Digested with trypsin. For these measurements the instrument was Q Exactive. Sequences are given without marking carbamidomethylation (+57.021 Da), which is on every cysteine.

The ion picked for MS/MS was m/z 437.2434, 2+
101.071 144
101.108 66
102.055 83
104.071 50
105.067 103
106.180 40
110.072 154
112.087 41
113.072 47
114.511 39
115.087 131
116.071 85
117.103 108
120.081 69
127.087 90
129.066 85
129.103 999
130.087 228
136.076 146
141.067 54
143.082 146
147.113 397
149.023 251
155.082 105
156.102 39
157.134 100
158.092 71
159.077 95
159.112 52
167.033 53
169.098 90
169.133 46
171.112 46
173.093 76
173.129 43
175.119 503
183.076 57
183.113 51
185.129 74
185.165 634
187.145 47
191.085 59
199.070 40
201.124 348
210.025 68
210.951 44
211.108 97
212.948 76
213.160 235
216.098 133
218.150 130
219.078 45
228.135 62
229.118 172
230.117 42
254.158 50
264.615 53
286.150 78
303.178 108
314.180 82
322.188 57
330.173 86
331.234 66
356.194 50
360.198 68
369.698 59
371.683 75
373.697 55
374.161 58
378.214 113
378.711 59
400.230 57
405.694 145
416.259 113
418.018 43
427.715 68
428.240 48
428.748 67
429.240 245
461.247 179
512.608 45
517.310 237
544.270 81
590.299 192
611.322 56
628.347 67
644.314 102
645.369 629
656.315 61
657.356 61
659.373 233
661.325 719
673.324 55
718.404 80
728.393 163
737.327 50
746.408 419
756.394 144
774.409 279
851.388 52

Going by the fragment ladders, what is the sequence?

Precursor neutral mass is 872.472 Da (m/z 437.2434, charge state 2+).

The y series goes from the C-terminus, and its starting value is water plus a proton (19.018):
y1 175.119: +156.101 = R
y2 303.178: +128.059 = Q
y3 360.198: +57.020 = G
y4 461.247: +101.049 = T
y6 661.325: +200.078 = possibly A + E
y7 774.409: +113.084 = L/I
The last y ion falls 99.07 short of MH+, which corresponds to V

Partial sequence: VL[200.078 Da]TGQR. Each L may be isoleucine.

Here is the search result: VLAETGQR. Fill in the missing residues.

- AE: calculated 200.080, observed 200.078
Peptide mass: 872.472 Da (calculated).

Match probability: 0.99
Labelled peaks:
- y1, 175.119
- y2, 303.178
- y3, 360.198
- y4, 461.247
- y6, 661.325
- y7, 774.409
- b2, 213.160
- y1-NH3, 158.092
- y2-NH3, 286.150
- y7-H2O, 756.394
- a2, 185.165
- precursor-H2O++, 428.240
- immonium Q, 101.071
- immonium E, 102.055
- immonium R-NH3, 112.087